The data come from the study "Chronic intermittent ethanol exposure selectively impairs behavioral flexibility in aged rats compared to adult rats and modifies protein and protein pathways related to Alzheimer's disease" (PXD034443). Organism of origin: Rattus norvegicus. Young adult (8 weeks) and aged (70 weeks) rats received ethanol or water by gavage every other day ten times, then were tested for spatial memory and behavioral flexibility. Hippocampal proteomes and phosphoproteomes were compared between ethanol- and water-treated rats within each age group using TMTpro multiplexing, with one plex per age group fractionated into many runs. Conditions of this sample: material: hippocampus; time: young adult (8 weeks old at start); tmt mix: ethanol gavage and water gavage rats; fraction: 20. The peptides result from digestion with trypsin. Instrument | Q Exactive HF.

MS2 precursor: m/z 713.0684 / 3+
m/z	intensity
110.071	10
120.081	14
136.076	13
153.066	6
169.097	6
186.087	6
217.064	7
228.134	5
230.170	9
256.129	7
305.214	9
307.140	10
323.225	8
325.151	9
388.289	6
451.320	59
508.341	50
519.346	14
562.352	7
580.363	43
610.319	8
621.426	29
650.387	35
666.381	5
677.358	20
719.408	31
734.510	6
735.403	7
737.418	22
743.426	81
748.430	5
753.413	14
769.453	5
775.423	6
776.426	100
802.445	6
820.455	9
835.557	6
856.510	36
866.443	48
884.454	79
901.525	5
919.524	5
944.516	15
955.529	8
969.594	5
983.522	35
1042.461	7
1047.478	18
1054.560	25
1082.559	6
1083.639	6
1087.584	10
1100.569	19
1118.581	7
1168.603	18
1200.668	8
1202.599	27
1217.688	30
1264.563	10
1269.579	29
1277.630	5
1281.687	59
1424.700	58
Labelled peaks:
136.08  immonium Y
186.09  AN internal
228.13  NL internal
305.21  intact tag
451.32  y1
519.35  b2
562.35  y2-H2O
580.36  y2
650.39  b3
719.41  b4-H2O
735.40  y10-H2O^2+
737.42  b4
743.43  y3
820.46  b5-CH4SO
856.51  y4
866.44  b5-H2O
884.45  b5
919.52  b6-CH4SO
955.53  a6
969.59  y5
983.52  b6
1054.56  b7
1083.64  y6
1168.60  b8
1217.69  b9-CH4SO
1281.69  b9
Putative peptide: [TMTpro]-TLMSM[Oxidation]VANLLYEK[TMTpro] (75%); [TMTpro]-TLM[Oxidation]SMVANLLYEK[TMTpro] (25%)
The peaks do not settle the modification site.
Neutral mass: 2136.183 Da